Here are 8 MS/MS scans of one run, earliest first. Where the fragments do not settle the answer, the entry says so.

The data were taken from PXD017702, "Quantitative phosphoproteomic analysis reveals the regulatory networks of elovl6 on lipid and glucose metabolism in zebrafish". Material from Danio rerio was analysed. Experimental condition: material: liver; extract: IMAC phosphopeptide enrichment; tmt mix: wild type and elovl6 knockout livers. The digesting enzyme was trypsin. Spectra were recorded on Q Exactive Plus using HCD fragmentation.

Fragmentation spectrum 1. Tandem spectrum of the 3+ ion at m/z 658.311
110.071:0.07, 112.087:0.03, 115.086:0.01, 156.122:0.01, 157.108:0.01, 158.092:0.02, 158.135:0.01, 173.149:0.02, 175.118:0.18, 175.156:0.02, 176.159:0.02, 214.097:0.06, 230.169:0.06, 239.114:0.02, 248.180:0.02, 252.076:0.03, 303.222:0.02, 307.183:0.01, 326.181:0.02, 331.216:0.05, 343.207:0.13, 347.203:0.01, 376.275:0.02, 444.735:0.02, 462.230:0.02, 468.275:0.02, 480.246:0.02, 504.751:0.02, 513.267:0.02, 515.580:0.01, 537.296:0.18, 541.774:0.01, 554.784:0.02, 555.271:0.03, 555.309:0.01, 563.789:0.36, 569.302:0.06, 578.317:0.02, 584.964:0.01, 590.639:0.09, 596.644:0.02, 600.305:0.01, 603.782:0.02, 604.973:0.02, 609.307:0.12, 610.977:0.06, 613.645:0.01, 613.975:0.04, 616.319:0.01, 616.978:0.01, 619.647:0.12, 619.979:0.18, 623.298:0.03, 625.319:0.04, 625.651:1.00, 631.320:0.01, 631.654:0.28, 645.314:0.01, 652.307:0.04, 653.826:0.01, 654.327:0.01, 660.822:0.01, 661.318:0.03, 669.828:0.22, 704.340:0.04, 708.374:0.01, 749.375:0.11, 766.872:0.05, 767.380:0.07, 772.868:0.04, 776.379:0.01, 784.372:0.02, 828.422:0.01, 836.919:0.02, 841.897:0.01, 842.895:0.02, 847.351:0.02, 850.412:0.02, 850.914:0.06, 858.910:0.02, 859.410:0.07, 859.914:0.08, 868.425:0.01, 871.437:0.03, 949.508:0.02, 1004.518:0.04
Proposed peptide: [TMT6plex]-THS[Phospho]PDTHYRPEPAR
Estimated probability: 0.95
Other contenders: -
Molecular formula: C79[13C]4H127N25[15N]O28P
Backbone bonds with an ion: 9 of 13
Matched peaks: {"y1": 175.118, "y3": 343.207, "y5": 569.302, "y7++": 444.735, "y8++": 513.267, "y9++": 563.789, "y11++": 669.828, "b1": 331.216, "b2": 468.275, "b5": 847.351, "y1-H2O": 157.108, "y1-NH3": 158.092, "y3-NH3": 326.181, "y6-NH3": 708.374, "y7-NH3": 871.437, "y8-NH3++": 504.751, "y9-H2O++": 554.784, "y9-NH3++": 555.271, "y11-H2O++": 660.822, "y11-NH3++": 661.318, "y12-H3PO4++": 704.340, "y13-H3PO4++": 772.868, "b3-H3PO4": 537.296, "b5-H3PO4": 749.375, "b9-H3PO4++": 653.826, "b11-H3PO4++": 766.872, "b13-H3PO4++": 850.914, "a1": 303.222, "parent-H3PO4+++": 625.651, "parent-H2O+++": 652.307, "int(TH)": 239.114, "H immonium": 110.071, "R-NH3 immonium": 112.087, "tag ion": 230.169, "b9-H3PO4++ iso1": 654.327, "b11-H3PO4++ iso1": 767.380}

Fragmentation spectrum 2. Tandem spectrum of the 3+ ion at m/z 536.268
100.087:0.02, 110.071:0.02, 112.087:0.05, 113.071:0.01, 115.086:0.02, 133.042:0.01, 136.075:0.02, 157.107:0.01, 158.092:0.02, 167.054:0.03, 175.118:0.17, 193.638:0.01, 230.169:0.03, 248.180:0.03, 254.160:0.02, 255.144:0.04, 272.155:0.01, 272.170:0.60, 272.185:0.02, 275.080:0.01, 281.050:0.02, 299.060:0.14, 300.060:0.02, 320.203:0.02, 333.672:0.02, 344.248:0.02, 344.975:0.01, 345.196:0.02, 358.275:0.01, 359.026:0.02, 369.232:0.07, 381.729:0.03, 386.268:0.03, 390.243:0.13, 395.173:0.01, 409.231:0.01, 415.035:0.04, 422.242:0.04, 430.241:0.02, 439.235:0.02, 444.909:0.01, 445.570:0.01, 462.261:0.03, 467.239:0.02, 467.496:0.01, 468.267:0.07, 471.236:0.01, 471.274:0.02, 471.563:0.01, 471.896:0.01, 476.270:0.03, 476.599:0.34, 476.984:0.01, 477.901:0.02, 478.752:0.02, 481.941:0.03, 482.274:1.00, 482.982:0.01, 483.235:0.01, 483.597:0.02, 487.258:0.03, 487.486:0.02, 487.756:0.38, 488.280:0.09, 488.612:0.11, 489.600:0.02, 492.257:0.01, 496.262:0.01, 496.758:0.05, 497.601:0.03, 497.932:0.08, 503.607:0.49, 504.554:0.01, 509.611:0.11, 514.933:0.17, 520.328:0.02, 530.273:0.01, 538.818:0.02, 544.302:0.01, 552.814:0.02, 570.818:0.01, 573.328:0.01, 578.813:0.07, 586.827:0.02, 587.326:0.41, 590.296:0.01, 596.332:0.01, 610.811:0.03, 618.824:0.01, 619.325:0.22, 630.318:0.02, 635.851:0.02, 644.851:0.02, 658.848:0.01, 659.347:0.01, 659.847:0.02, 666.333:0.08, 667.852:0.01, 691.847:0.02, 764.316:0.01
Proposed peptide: [TMT6plex]-RM[Oxidation]PGRPPMS[Phospho]PR
Estimated probability: 0.90
Other contenders: -
Molecular formula: C61[13C]4H113N21[15N]O19PS2
Backbone bonds with an ion: 4 of 10
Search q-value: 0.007
Matched peaks: {"y1": 175.118, "y2": 272.170, "y6": 764.316, "b1": 386.268, "b1++": 193.638, "b5++": 422.242, "y1-H2O": 157.107, "y1-NH3": 158.092, "y2-H2O": 254.160, "y2-NH3": 255.144, "y6-H3PO4": 666.333, "y6-H3PO4++": 333.672, "b9-H3PO4++": 619.325, "b10-H3PO4++": 667.852, "a1": 358.275, "parent-H3PO4+++": 503.607, "parent-CH4SO+++": 514.933, "R-NH3 immonium": 112.087, "tag ion": 230.169}

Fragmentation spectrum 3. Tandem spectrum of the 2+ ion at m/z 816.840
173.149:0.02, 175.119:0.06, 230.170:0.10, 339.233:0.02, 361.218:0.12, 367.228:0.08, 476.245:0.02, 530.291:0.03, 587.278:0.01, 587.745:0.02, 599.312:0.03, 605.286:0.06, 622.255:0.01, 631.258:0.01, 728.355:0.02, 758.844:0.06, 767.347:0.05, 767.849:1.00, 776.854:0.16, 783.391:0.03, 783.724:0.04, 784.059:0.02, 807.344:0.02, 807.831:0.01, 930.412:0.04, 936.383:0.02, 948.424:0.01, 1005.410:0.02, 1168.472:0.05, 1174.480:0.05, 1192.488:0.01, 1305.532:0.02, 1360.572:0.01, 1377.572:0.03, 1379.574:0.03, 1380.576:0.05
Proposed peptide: [TMT6plex]-HYS[Phospho]ESDEDSVR
Estimated probability: 0.99
Other contenders: -
Molecular formula: C61[13C]4H99N17[15N]O29P
Backbone bonds with an ion: 8 of 10
Matched peaks: {"y1": 175.119, "y3": 361.218, "y4": 476.245, "y5": 605.286, "y7": 807.344, "y8": 936.383, "b1": 367.228, "b2": 530.291, "y5-H2O": 587.278, "y9-H3PO4": 1005.410, "y10-H3PO4": 1168.472, "b3-H3PO4": 599.312, "b4-H3PO4": 728.355, "b6-H3PO4": 930.412, "b8-H3PO4": 1174.480, "b8-H3PO4++": 587.745, "b9-H3PO4++": 631.258, "b10-H3PO4": 1360.572, "a1": 339.233, "parent-H3PO4++": 767.849, "parent-H2O++": 807.831, "tag ion": 230.170}

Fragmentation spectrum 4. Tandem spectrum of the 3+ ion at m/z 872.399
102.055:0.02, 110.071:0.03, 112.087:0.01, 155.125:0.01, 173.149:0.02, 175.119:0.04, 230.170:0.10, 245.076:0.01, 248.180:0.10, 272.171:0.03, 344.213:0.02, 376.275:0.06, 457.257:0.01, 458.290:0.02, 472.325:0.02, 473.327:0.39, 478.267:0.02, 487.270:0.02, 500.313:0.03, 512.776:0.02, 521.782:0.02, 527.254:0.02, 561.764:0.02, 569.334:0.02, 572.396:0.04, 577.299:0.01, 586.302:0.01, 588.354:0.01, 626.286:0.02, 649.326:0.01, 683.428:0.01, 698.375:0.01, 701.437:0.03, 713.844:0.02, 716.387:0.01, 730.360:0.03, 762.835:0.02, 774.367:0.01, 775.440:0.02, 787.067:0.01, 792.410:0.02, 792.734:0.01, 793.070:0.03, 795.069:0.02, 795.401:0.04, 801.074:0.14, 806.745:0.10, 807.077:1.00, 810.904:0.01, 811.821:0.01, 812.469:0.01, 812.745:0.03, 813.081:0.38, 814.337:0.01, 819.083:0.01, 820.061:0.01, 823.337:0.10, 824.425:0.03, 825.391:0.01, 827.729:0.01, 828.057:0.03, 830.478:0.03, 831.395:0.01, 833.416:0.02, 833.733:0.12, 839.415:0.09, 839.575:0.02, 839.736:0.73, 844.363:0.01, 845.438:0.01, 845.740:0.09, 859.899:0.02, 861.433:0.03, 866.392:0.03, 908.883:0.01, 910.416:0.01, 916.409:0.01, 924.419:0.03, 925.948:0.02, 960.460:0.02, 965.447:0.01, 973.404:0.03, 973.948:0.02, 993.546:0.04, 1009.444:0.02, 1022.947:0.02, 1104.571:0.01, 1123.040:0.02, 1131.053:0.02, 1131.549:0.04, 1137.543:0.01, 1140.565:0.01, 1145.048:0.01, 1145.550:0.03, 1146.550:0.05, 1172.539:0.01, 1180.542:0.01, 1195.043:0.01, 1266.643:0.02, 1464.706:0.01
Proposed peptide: [TMT6plex]-NRS[Phospho]ETRS[Phospho]EGSEYEEVPK[TMT6plex]
Estimated probability: 0.70
Other contenders: [TMT6plex]-NRS[Phospho]ETRSEGS[Phospho]EYEEVPK[TMT6plex] (confidence 0.20); [TMT6plex]-NRSET[Phospho]RS[Phospho]EGSEYEEVPK[TMT6plex] (confidence 0.05)
The peaks do not settle the modification site.
Matched peaks for the leading candidate: {"y1": 376.275, "y2": 473.327, "y3": 572.396, "y4": 701.437, "y5": 830.478, "y6": 993.546, "y9": 1266.643, "y12++": 859.899, "y13++": 910.416, "b1": 344.213, "b2": 500.313, "b6++": 527.254, "b11++": 811.821, "y4-H2O": 683.428, "y5-H2O": 812.469, "y7-H2O": 1104.571, "y11-H3PO4": 1464.706, "y12-H3PO4++": 810.904, "y13-H3PO4++": 861.433, "y14-H3PO4++": 925.948, "y15-H3PO4++": 1009.444, "b3-H3PO4": 569.334, "b4-H3PO4": 698.375, "b6-H3PO4++": 478.267, "b7-H3PO4++": 561.764, "b8-H3PO4++": 626.286, "b11-H3PO4++": 762.835, "b12-H3PO4++": 844.363, "b13-H3PO4++": 908.883, "b14-H3PO4++": 973.404, "b15-H3PO4++": 1022.947, "parent-H3PO4+++": 839.736, "parent-H2O+++": 866.392, "E immonium": 102.055, "R-NH3 immonium": 112.087, "tag ion": 230.170}

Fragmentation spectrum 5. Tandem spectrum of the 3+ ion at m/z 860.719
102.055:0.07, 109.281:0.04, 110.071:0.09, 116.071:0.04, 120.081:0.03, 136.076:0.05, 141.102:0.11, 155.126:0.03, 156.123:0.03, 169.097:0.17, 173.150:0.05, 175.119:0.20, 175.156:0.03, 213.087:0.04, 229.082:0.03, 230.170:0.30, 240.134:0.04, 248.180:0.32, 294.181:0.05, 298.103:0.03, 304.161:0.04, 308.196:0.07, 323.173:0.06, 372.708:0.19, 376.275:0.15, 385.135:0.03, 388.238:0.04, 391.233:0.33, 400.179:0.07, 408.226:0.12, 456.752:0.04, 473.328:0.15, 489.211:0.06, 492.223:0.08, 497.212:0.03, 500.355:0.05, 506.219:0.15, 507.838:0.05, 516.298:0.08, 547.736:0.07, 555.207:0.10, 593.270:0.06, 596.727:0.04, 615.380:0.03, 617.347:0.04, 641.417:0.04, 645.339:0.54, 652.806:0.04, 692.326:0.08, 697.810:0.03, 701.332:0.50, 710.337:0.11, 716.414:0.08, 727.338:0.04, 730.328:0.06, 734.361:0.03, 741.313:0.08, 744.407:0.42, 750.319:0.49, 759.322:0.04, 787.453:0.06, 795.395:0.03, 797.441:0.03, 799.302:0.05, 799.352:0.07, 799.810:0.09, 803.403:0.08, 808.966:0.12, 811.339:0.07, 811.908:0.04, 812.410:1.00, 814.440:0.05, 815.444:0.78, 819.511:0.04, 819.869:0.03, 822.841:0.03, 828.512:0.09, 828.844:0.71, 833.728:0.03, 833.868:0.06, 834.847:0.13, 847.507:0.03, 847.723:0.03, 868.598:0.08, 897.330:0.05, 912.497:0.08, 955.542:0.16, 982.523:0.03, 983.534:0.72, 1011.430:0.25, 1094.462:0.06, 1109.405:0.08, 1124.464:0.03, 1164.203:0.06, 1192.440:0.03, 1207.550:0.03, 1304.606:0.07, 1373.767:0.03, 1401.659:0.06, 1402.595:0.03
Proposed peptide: [TMT6plex]-GTQEVAPAPPLT[Phospho]PDS[Phospho]HTGMER
Estimated probability: 0.99
Other contenders: -
Molecular formula: C100[13C]4H169N28[15N]O41P2S
Backbone bonds with an ion: 14 of 20
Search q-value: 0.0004
Matched peaks: {"y1": 175.119, "y2": 304.161, "y4": 492.223, "y5": 593.270, "y6": 730.328, "y7": 897.330, "y9": 1109.405, "y9++": 555.207, "y13++": 799.302, "b2": 388.238, "b3": 516.298, "b4": 645.339, "b5": 744.407, "b6": 815.444, "b7": 912.497, "b8": 983.534, "y7-H3PO4": 799.352, "y7-H3PO4++": 400.179, "y9-H3PO4": 1011.430, "y9-H3PO4++": 506.219, "y10-H3PO4": 1192.440, "y10-H3PO4++": 596.727, "y13-H3PO4++": 750.319, "b6-H2O": 797.441, "b12-H3PO4": 1373.767, "a4": 617.347, "a5": 716.414, "a6": 787.453, "a8": 955.542, "int(APA)": 240.134, "int(PPL)": 308.196, "int(PPLT[Phospho])": 489.211, "E immonium": 102.055, "H immonium": 110.071, "tag ion": 230.170}

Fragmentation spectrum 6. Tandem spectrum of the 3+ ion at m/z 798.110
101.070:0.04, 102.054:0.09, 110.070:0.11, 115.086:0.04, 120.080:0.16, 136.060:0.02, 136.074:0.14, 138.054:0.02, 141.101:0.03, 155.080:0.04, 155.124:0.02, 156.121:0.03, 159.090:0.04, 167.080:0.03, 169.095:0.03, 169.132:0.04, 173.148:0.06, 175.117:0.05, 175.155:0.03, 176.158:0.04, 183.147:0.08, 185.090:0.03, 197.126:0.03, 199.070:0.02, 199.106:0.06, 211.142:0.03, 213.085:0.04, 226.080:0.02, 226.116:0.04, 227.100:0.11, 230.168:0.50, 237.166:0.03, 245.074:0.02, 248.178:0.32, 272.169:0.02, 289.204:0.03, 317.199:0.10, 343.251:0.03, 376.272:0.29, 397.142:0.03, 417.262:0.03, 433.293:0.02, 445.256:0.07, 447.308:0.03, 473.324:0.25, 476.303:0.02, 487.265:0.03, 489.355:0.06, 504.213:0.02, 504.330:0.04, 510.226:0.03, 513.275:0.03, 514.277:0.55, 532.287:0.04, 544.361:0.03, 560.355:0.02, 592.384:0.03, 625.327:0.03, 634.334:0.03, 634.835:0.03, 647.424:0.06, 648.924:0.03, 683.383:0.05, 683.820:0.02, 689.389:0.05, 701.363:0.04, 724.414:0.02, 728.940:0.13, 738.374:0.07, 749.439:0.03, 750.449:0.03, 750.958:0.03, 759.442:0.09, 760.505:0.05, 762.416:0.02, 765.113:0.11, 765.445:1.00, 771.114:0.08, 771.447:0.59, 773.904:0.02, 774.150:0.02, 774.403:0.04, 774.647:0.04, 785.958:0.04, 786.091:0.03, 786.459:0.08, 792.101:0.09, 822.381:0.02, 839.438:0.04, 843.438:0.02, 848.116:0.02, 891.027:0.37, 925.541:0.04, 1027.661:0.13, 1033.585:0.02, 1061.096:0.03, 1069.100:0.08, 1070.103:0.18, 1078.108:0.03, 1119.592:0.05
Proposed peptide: [TMT6plex]-SQS[Phospho]PINC[Carbamidomethyl]IRPGILGTLK[TMT6plex]
Estimated probability: 0.99
Other contenders: -
Molecular formula: C96[13C]8H181N26[15N]2O31PS
Backbone bonds with an ion: 12 of 16
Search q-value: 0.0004
Matched peaks: {"y1": 376.272, "y2": 489.355, "y4": 647.424, "y5": 760.505, "y8": 1027.661, "y9++": 592.384, "y10++": 648.924, "y11++": 728.940, "y12++": 785.958, "y14++": 891.027, "b1": 317.199, "b2": 445.256, "b5": 822.381, "y15-H3PO4++": 925.541, "b3-H3PO4": 514.277, "b5-H3PO4": 724.414, "b9-H3PO4++": 634.334, "a1": 289.204, "a2": 417.262, "parent-H3PO4+++": 765.445, "parent-H2O+++": 792.101, "Q immonium": 101.070, "tag ion": 230.168, "b9-H3PO4++ iso1": 634.835}

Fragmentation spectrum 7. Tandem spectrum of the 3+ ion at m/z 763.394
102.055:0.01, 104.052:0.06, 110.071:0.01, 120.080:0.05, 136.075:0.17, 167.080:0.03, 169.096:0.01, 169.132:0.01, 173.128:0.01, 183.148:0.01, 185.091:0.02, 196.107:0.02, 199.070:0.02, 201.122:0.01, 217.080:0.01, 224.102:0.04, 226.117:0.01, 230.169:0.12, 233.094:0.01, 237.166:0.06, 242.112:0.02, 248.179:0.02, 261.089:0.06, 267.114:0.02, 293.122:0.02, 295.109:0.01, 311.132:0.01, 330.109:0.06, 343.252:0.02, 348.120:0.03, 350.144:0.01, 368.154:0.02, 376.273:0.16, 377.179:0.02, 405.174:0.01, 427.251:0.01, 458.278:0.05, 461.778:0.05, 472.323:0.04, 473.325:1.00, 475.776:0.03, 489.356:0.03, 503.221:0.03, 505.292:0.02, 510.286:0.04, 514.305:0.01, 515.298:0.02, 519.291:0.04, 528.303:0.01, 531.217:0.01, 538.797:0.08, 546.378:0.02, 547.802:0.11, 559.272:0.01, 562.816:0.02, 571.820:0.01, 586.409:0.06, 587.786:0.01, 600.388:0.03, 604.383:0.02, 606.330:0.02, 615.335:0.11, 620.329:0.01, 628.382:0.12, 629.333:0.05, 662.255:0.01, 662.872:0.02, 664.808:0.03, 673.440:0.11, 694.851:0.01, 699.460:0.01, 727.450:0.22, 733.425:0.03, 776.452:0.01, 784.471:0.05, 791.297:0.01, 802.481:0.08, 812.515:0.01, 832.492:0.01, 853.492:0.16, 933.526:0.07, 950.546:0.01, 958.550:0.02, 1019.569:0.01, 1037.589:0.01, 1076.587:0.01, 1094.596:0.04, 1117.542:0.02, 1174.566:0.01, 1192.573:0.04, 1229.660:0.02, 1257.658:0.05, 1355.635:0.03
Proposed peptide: [TMT6plex]-LDGLVGS[Phospho]PSGYMESLPK[TMT6plex]
Estimated probability: 0.99
Other contenders: -
Molecular formula: C93[13C]8H165N20[15N]2O33PS
Backbone bonds with an ion: 13 of 16
Matched peaks: {"y1": 376.273, "y2": 473.325, "y2++": 237.166, "y3": 586.409, "y4": 673.440, "y5": 802.481, "y6": 933.526, "b1": 343.252, "b2": 458.278, "b3": 515.298, "b4": 628.382, "b5": 727.450, "b6": 784.471, "b10": 1192.573, "b11": 1355.635, "b7-H3PO4": 853.492, "b8-H3PO4": 950.546, "b9-H2O": 1117.542, "b10-H3PO4": 1094.596, "b10-H2O": 1174.566, "b11-H3PO4": 1257.658, "a4": 600.388, "a5": 699.460, "int(PS-H2O)": 167.080, "int(SL-CO)": 173.128, "int(PS)": 185.091, "int(ES-H2O)": 199.070, "int(SL)": 201.122, "int(ES)": 217.080, "int(PSG-H2O)": 224.102, "int(ME-CO)": 233.094, "int(PSG)": 242.112, "int(ME)": 261.089, "int(YM-CO)": 267.114, "int(YM)": 295.109, "int(MES-H2O)": 330.109, "int(MES)": 348.120, "int(PSGY)": 405.174, "E immonium": 102.055, "M immonium": 104.052, "Y immonium": 136.075, "tag ion": 230.169}

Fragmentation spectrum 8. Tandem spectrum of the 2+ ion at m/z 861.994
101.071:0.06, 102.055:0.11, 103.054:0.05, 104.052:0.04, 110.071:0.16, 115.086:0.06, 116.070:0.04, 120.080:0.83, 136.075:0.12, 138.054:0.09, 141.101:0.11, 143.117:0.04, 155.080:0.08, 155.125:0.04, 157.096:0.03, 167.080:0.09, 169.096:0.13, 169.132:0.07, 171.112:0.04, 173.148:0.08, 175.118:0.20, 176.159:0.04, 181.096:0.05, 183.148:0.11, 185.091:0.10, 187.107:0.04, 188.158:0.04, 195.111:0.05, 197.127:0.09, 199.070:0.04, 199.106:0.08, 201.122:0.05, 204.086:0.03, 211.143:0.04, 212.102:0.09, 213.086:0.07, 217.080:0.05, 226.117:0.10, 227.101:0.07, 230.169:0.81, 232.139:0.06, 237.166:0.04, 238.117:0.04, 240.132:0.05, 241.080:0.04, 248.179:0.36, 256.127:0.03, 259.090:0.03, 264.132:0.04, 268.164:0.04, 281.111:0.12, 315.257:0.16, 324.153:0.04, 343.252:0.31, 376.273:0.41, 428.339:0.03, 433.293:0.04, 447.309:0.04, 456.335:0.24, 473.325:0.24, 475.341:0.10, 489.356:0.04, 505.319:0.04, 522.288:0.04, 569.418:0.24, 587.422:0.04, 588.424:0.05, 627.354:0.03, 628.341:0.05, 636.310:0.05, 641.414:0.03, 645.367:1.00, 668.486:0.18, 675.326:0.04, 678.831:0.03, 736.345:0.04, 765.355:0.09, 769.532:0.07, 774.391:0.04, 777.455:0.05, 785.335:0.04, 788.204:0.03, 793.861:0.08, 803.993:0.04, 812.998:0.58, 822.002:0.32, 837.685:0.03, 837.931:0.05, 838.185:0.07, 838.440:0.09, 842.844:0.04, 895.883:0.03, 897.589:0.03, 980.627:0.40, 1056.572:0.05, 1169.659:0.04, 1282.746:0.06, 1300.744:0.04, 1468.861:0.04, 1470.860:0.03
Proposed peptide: [TMT6plex]-ILIVTQT[Phospho]PPYLR
Estimated probability: 0.99
Other contenders: -
Molecular formula: C75[13C]4H133N17[15N]O22P
Backbone bonds with an ion: 8 of 11
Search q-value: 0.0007
Matched peaks: {"y1": 175.118, "y5": 645.367, "b1": 343.252, "b2": 456.335, "b3": 569.418, "b4": 668.486, "b5": 769.532, "b6": 897.589, "y5-NH3": 628.341, "y9-H3PO4": 1056.572, "y10-H3PO4": 1169.659, "y11-H3PO4": 1282.746, "b7-H3PO4": 980.627, "a1": 315.257, "a2": 428.339, "parent-H3PO4++": 812.998, "Q immonium": 101.071, "Y immonium": 136.075, "tag ion": 230.169}